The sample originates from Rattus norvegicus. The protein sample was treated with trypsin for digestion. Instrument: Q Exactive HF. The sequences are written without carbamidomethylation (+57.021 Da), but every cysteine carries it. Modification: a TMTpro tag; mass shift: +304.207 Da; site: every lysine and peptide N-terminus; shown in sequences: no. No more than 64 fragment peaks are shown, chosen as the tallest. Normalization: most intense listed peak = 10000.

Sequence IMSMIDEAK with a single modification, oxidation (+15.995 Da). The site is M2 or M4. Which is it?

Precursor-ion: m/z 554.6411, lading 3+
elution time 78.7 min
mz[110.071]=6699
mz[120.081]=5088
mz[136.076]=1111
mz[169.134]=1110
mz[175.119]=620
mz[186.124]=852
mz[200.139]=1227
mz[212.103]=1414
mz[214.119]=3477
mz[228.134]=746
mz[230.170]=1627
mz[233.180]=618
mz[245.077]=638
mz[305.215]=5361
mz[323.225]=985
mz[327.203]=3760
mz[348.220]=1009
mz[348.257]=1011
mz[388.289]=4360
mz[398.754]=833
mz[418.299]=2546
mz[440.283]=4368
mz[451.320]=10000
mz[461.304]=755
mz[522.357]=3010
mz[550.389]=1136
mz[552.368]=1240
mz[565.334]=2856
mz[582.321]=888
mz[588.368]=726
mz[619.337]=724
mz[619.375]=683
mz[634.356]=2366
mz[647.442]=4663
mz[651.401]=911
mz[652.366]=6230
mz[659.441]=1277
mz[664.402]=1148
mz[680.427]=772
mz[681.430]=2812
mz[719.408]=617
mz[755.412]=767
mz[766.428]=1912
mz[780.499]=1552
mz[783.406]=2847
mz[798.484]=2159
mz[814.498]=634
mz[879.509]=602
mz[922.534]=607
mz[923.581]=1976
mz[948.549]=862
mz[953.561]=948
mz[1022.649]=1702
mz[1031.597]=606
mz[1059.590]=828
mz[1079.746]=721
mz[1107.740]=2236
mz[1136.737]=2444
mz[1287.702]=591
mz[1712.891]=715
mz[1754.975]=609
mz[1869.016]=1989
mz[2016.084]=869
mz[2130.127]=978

Localized to M2: IM(ox)SMIDEAK. Fits M2, not M4: b2 at 565.334 and b3 at 652.366.

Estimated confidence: 0.99
Interpreted peaks:
- whole tag, 305.215
- b1, 418.299
- y1, 451.320
- y2, 522.357
- b2, 565.334
- b3-CH4SO, 588.368
- b3-H2O, 634.356
- y3, 651.401
- b3, 652.366
- b4-CH4SO, 719.408
- a4, 755.412
- y4, 766.428
- b4, 783.406
- y5, 879.509